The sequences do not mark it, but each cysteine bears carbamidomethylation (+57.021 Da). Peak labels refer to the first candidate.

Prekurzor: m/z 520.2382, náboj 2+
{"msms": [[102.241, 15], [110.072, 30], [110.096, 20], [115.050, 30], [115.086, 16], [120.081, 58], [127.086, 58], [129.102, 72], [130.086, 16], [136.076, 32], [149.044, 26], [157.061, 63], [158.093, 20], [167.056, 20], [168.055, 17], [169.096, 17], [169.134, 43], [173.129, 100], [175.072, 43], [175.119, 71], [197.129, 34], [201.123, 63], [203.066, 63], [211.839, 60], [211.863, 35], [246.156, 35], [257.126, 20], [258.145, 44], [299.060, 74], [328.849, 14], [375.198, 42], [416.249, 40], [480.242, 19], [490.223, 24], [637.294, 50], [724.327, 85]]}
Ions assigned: y(1) 175.119, y(2) 246.156, y(3) 375.198, y(4) 490.223, y(5) 637.294, y(6) 724.327, b(2) 203.066, y(1)-NH3 158.093, a(2) 175.072, immonium F 120.081
Putative peptide: SDLSFDEAR (prob. 0.99)
Modifications: none | Elemental formula: C43H66N12O18 | Monoisotopic mass: 1038.4618 Da | Precursor mass error: +0.0 ppm | Share of listed intensity explained: 33% | Source protein: Acyl-[acyl-carrier-protein]--UDP-N-acetylglucosamine O-acyltransferase (lpxA, Q0KA28) | Position in protein: 225-233 | Protein's organism: Cupriavidus necator | Order not fixed by the main ion series: S1-D2

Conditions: Organism: Cupriavidus necator H16. Biotinylated promoter DNA on streptavidin magnetic beads pulled down proteins from French-press lysates. Eluates were separated by SDS-PAGE, then in-gel reduced, alkylated and trypsin-digested, and desalted on C18 StageTips. Analysis used a 50 cm C18 nanoLC column on a Q Exactive HF, DDA top10 HCD. Conditions of this sample: strain: Re2058/pCB113 (derived from H16); material: promoter pull-down eluate from crude protein extract; medium: mineral salts medium with canola oil and urea; treatment: promoter DNA pull-down. Protease used: trypsin. Data were collected on Q Exactive HF. Fragment m/z values are singly charged equivalents where a charge could be assigned, and as recorded otherwise.